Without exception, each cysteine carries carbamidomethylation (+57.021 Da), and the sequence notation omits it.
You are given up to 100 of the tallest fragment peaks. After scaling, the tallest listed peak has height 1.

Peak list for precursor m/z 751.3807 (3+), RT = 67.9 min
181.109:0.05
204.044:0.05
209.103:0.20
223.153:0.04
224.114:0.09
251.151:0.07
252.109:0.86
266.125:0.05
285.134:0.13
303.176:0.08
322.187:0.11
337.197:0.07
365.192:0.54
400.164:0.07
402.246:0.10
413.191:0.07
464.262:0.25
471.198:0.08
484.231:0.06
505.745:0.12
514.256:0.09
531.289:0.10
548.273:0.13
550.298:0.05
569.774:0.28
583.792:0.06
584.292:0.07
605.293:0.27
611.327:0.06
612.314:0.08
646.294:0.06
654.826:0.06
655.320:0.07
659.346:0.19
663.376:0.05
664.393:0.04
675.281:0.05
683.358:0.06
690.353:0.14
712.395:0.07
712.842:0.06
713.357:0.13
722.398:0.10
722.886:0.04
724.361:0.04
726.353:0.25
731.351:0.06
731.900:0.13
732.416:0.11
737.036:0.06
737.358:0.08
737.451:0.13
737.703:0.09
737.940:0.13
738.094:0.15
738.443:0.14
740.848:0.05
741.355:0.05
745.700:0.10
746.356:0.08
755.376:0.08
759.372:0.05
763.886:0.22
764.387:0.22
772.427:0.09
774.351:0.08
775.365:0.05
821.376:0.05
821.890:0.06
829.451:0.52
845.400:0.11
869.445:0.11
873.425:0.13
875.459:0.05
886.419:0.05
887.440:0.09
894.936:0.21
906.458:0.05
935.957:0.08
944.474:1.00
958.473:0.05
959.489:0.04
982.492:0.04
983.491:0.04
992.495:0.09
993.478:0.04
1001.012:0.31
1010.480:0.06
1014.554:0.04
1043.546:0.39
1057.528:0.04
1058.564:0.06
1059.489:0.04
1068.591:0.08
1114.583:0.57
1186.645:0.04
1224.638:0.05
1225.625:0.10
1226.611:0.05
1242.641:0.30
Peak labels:
303.176 → y2
402.246 → y3
531.289 → y4
659.346 → y5
772.427 → y6
829.451 → y7
944.474 → y8
1043.546 → y9
1114.583 → y10
1242.641 → y11
690.353 → y12++
763.886 → y13++
894.936 → y15++
1001.012 → y17++
252.109 → b2
365.192 → b3
464.262 → b4
611.327 → b5
726.353 → b6
873.425 → b7
1010.480 → b8
505.745 → b8++
569.774 → b9++
605.293 → b10++
654.826 → b11++
740.848 → b13++
514.256 → y4-NH3
1224.638 → y11-H2O
1225.625 → y11-NH3
755.376 → y13-NH3++
886.419 → y15-NH3++
935.957 → y16-NH3++
992.495 → y17-NH3++
224.114 → a2
337.197 → a3
982.492 → a8
745.700 → parent-NH3+++
223.153 → internal-HL-CO
251.151 → internal-HL
266.125 → internal-HQ
285.134 → internal-FH
400.164 → internal-DFH
413.191 → internal-FHQ
484.231 → internal-FHQA
741.355 → b13++ isotope
764.387 → y13++ isotope
983.491 → a8 isotope
Sequence: (carb)-AHLVFDFHQAVDGLQEVQR 99%
PTMs: carbamylation on the N-terminus
Calculated monoisotopic mass: 2251.1134 Da
Bond coverage: 16 of 18
Protein match: Adenylosuccinate synthetase isozyme 1 (ADSS1, Q8N142)
Location: 134-152
Taxon: Homo sapiens

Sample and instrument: Organism of origin: Homo sapiens. Conditions of this sample: strain: BT-474; material: cultured breast cancer cells; extract: full proteome, hydrophilic strong anion exchange fractionation; fraction: 16. The proteins underwent trypsin digestion. Fragmented by HCD.